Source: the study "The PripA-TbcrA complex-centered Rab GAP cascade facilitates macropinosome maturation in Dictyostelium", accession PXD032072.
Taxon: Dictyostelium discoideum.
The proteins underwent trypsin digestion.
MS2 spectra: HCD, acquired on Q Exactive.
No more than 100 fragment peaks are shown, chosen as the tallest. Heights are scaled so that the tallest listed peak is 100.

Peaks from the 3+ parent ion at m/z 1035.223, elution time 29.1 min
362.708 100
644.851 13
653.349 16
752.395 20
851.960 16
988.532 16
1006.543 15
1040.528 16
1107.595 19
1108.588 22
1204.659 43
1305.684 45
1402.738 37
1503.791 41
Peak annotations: y10+ = 1107.595; y12+ = 1305.684; y12++ = 653.349; y14+ = 1503.791; y14++ = 752.395; b10+ = 1006.543; b12+ = 1204.659; b14+ = 1402.738; y20-H2O++ = 1040.528; b10-H2O+ = 988.532; y10+ M+1 = 1108.588
Likeliest peptide: KVTATTTTTTPTPTPTPTPTPTTTTTTEKK, probability 60%